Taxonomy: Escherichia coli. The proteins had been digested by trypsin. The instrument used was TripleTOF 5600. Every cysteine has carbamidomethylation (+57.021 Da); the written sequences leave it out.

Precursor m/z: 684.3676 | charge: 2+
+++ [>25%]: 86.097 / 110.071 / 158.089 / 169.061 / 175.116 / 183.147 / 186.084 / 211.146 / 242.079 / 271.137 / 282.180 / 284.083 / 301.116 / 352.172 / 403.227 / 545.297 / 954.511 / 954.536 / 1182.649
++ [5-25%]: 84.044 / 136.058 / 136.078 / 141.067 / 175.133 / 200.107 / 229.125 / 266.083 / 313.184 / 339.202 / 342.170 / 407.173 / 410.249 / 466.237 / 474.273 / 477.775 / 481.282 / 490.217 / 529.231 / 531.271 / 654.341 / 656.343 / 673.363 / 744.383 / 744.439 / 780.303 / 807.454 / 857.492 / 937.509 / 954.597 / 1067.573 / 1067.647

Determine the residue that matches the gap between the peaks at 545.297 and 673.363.
Gap of 128.066 observed, consistent with residue mass 128.059 for glutamine (Q).

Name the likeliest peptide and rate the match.
NADLPLAQAAIDR
Probability: 99%

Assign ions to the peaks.
84.04: Q-17 immonium, 86.10: L/I immonium, 169.06: b2-17, 175.12: y1, 186.08: b2, 211.15: internal-LP, 282.18: internal-PLA, 284.08: b3-17, 301.12: b3, 403.23: y3, 474.27: y4, 477.78: y9(2+), 545.30: y5, 656.34: y6-17, 673.36: y6, 857.49: y8, 937.51: y9-17, 954.54: y9, 1182.65: y11

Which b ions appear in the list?
b2 and b3.

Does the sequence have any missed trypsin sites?
The peptide contains none.